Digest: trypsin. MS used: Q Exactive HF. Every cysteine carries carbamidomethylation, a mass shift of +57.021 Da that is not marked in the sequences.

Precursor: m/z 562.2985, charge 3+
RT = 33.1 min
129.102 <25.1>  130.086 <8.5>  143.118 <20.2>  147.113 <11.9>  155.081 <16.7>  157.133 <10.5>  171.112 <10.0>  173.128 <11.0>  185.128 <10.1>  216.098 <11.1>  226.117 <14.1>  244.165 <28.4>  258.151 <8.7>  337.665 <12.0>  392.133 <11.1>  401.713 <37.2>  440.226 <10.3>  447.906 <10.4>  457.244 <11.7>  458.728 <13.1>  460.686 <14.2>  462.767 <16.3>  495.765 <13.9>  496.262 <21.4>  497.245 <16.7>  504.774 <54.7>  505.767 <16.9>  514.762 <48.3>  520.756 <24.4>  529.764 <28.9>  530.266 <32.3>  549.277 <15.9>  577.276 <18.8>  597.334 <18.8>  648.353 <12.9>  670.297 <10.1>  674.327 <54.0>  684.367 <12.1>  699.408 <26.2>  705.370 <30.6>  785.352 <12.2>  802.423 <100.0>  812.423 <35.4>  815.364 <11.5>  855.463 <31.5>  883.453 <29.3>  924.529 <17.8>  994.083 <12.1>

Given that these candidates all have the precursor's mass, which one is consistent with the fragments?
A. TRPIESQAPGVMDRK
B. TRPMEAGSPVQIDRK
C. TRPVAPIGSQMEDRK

A, peptide TRPIESQAPGVMDRK. b and y ion matches: 11 for A, 2 for B and 2 for C.

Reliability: 0.99
Annotated peaks: 129.102 [y1-H2O]; 130.086 [y1-NH3]; 147.113 [y1]; 226.117 [int. APG]; 258.151 [b2]; 401.713 [y7^2]; 549.277 [y4]; 597.334 [b5]; 648.353 [y5]; 684.367 [b6]; 705.370 [y6]; 802.423 [y7]; 812.423 [b7]; 855.463 [a8]; 883.453 [b8]